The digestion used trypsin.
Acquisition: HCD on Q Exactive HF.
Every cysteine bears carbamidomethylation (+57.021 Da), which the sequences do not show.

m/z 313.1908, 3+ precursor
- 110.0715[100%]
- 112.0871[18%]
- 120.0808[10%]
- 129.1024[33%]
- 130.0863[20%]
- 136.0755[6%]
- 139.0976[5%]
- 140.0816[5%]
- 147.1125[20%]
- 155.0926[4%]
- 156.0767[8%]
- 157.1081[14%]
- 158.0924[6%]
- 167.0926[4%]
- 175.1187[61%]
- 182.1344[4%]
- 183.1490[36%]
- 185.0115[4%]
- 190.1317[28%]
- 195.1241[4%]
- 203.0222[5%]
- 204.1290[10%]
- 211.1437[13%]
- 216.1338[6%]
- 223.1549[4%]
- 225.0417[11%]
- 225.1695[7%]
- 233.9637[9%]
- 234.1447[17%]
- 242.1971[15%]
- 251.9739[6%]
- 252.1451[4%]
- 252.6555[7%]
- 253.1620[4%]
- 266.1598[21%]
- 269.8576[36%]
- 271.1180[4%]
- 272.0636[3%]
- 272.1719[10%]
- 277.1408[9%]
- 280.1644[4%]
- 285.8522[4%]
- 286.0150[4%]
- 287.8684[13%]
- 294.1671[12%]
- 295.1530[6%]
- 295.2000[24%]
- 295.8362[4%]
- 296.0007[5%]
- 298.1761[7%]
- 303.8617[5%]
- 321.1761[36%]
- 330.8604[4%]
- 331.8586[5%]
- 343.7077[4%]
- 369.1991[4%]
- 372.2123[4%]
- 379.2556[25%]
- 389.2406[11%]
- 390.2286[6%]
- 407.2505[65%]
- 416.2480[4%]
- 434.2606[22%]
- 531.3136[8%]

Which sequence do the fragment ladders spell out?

For the precursor at m/z 313.1908 in charge state 3+, the neutral mass is 936.551 Da.

y ladder as read from the C-terminus, with water plus a proton (19.018) as the base:
y1 147.1125: +128.0947 = K
y2 234.1447: +87.0322 = S
y3 321.1761: +87.0314 = S
y4 434.2606: +113.0845 = L/I
y5 531.3136: +97.0530 = P
From the last y ion up to MH+: 406.24 = a gap (residues unknown)

Partial sequence: <406.24>PLSSK. Mass does not tell L from I, so L stands for either.

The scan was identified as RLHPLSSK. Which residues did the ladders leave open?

406.24 Da is RLH, whose residues add up to 406.244.
Peptide mass: 936.550 Da (calculated).

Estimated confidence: 0.99
Annotation:
mz,ion
110.0715,Imm-H
407.2505,b3
183.1490,int(PL-CO)
321.1761,y3
129.1024,y1-H2O
379.2556,a3
434.2606,y4
266.1598,y5 2+
130.0863,y1-NH3
147.1125,y1
112.0871,Imm-R-NH3
234.1447,y2
242.1971,a2
211.1437,int(PL)
389.2406,b3-H2O
204.1290,b3 2+
531.3136,y5
298.1761,int(PLS)
252.6555,b4 2+
390.2286,b3-NH3
216.1338,y2-H2O
416.2480,y4-H2O
343.7077,b6-H2O 2+
253.1620,b2-NH3
195.1241,b3-H2O 2+
280.1644,int(PLS-H2O)